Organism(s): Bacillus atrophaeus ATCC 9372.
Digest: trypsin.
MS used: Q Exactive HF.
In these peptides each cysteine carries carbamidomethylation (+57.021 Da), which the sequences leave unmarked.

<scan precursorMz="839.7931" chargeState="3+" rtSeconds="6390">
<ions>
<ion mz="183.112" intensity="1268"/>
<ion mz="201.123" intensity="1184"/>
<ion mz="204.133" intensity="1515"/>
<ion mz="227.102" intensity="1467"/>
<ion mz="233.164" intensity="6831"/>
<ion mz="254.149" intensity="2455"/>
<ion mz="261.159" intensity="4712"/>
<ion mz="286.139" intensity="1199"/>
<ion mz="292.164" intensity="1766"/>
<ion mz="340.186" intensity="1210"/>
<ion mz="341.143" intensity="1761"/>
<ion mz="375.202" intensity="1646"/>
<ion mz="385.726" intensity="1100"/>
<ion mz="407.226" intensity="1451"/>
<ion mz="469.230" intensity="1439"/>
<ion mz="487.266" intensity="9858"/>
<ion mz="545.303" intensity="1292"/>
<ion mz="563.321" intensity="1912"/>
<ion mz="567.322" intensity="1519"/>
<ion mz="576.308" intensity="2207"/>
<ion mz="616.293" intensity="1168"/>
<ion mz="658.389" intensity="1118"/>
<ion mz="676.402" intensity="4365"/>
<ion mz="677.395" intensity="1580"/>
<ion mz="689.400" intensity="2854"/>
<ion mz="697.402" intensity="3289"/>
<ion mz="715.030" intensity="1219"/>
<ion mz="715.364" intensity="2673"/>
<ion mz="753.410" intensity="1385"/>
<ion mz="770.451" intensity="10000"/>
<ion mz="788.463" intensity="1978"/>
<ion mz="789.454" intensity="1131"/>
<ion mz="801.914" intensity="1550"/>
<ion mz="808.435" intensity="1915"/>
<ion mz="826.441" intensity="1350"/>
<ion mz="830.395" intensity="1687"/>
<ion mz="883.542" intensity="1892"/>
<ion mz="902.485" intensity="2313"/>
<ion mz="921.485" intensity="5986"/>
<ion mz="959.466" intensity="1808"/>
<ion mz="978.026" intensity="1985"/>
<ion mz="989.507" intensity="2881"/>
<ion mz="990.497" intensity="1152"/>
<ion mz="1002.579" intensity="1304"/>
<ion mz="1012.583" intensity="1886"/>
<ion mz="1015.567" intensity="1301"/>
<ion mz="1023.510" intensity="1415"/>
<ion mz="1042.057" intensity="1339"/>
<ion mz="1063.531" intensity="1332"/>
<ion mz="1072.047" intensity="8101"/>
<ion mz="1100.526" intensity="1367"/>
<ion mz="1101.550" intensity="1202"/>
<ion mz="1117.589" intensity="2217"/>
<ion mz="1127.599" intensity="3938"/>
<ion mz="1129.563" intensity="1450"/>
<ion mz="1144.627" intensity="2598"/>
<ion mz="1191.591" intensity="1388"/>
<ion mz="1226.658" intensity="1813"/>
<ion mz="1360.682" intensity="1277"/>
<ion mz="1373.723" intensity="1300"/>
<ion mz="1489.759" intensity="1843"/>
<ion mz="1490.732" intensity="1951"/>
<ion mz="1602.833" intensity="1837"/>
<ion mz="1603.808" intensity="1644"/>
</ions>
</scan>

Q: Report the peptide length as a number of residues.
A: 22 residues long.

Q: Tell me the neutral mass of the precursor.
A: 2516.357 Da, obtained as 3 × (m/z − 1.00728).

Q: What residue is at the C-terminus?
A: K, that is, lysine.

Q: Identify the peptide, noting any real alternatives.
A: LSAYKIPEIEFVDELPKNNLGK
Assignment confidence: 99%
Lower-ranked matches: nothing close

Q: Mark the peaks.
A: 183.112 is b2-H2O; 201.123 is b2; 204.133 is y2; 254.149 is b3-H2O; 340.186 is int. IPE; 385.726 is y7++; 469.230 is int. PEIE; 545.303 is y5; 563.321 is b5; 567.322 is int. PKNNL; 616.293 is int. PEIEF; 658.389 is b6-H2O; 676.402 is b6; 715.364 is int. PEIEFV; 753.410 is b13++; 770.451 is y7; 808.435 is y14++; 883.542 is y8; 902.485 is b8; 921.485 is y16++; 978.026 is y17++; 1012.583 is y9; 1015.567 is b9; 1042.057 is y18++; 1127.599 is y10; 1144.627 is b10; 1226.658 is y11; 1373.723 is y12
Probably mixed in: GVEFQQYEPIPGWK (2+), giving 286.139 is b3; 487.266 is y4; 697.402 is y6; 826.441 is y7; 989.507 is y8